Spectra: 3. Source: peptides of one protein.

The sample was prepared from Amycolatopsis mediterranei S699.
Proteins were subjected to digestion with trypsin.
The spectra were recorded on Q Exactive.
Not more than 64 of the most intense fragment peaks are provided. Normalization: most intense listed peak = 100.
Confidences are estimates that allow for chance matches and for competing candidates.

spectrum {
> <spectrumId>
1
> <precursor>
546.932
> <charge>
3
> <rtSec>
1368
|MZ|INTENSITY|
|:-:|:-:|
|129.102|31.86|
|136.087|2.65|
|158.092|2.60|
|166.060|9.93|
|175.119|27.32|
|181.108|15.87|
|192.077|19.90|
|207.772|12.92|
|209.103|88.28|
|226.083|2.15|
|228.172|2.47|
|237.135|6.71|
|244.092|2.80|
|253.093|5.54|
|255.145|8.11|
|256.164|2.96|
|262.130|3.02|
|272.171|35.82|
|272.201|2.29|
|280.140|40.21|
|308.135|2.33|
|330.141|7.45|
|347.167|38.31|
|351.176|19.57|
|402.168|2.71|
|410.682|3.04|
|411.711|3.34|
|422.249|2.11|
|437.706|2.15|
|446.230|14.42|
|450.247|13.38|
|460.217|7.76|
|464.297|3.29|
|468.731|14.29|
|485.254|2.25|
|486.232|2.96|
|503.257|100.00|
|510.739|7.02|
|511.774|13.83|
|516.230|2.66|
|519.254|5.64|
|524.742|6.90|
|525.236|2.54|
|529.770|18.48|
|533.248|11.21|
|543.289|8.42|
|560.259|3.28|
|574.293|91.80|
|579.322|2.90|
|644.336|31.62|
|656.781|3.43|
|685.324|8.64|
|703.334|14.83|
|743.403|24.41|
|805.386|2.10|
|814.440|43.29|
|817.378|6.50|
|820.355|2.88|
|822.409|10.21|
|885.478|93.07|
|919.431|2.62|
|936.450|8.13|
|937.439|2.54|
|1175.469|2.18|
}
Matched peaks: 175.119 y1 +R, 347.167 y3 +GD, 446.230 y4 +V, 503.257 y5 +G, 574.293 y6 +A, 703.334 y7 +E, 817.378 y8 +N, 656.781 y12++, 228.172 b2 +VK, 464.297 b4 +VH, 579.322 b5 +D, 822.409 b7 +EN, 411.711 b7++, 936.450 b8 +N, 468.731 b8++, 533.248 b9++ +E, 158.092 y1-NH3, 330.141 y3-NH3, 486.232 y5-NH3, 685.324 y7-H2O, 805.386 b7-NH3, 919.431 b8-NH3, 460.217 b8-NH3++, 524.742 b9-NH3++, 560.259 b10-NH3++, 226.083 internal EN-H2O, 237.135 internal VH, 244.092 internal EN, 253.093 internal HD
Matches:
#1 VKVHDENNEAGVGDR (99%)
Apparently also in the isolation window: AHAAVTAAEPR/2 at m/z 547.29, with 209.103 b2, 272.171 y2, 280.140 b3, 351.176 b4, 450.247 b5, 543.289 y5, 644.336 y6, 743.403 y7, 814.440 y8, 885.478 y9

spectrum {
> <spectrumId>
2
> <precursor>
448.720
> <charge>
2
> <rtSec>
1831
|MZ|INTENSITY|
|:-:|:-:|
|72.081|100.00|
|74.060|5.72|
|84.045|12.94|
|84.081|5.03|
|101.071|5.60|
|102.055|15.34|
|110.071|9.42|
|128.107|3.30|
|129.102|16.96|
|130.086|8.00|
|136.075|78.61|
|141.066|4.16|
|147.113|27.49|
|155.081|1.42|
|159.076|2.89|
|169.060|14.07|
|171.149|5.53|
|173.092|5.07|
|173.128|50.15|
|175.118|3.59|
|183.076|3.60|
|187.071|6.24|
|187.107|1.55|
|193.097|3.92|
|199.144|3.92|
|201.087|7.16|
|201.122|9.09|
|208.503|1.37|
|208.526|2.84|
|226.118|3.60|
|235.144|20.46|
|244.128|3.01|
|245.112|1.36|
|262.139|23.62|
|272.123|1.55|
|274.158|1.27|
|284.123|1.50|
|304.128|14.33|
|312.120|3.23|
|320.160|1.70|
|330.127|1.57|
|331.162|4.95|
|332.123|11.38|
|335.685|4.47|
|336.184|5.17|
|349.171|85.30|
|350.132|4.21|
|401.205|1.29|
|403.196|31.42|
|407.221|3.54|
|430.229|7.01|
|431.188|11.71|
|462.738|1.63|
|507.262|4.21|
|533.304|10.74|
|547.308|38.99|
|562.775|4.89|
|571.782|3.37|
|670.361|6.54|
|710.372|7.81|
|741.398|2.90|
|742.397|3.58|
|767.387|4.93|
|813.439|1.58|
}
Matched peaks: 147.113 y1 +K, 262.139 y2 +D, 349.171 y3 +S, 547.308 y5 +VV, 274.158 y5++, 710.372 y6 +Y, 767.387 y7 +G, 187.071 b2 +EG, 350.132 b3 +Y, 129.102 y1-H2O, 130.086 y1-NH3, 244.128 y2-H2O, 245.112 y2-NH3, 331.162 y3-H2O, 430.229 y4-H2O, 169.060 b2-H2O, 332.123 b3-H2O, 431.188 b4-H2O, 102.055 a1, 159.076 a2, 171.149 internal VV-CO, 187.107 internal VS, 199.144 internal VV, 320.160 internal GYV, 401.205 internal VVSD, 72.081 imm V, 84.045 imm E-H2O, 84.081 imm K-NH3, 136.075 imm Y
Matches:
#1 EGYVVSDK (99%)

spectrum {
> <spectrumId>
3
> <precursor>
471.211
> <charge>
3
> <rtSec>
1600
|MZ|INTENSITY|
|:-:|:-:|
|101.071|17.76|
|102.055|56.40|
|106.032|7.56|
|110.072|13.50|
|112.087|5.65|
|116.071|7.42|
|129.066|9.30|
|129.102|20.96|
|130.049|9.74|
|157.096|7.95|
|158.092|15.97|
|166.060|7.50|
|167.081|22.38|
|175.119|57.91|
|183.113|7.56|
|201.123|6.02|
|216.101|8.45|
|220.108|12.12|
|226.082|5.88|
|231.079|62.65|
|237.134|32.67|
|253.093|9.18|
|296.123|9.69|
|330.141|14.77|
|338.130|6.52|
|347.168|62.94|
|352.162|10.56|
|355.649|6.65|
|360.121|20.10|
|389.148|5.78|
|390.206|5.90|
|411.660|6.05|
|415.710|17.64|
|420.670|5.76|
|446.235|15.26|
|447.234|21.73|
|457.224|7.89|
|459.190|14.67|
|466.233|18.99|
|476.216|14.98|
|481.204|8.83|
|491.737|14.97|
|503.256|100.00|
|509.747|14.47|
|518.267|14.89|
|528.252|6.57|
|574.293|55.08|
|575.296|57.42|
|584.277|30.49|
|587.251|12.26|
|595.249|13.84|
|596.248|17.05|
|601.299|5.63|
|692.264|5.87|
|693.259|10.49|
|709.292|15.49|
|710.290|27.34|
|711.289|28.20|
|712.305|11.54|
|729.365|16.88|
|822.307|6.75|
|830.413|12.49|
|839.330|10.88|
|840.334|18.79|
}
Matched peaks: 175.119 y1 +R, 347.168 y3 +GD, 446.235 y4 +V, 503.256 y5 +G, 574.293 y6 +A, 237.134 b2 +VH, 352.162 b3 +D, 481.204 b4 +E, 595.249 b5 +N, 709.292 b6 +N, 158.092 y1-NH3, 330.141 y3-NH3, 692.264 b6-NH3, 102.055 imm E, 110.072 imm H, 112.087 imm R-NH3
Matches:
#1 VHDENNEAGVGDR (99%)

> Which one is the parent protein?
Small ribosomal subunit protein uS17 (rpsQ, A0A9R0U646).

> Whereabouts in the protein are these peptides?
EGYVVSDK (18-25), VKVHDENNEAGVGDR (53-67), VHDENNEAGVGDR (55-67).

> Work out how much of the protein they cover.
25% coverage, from 23 of 92 residues.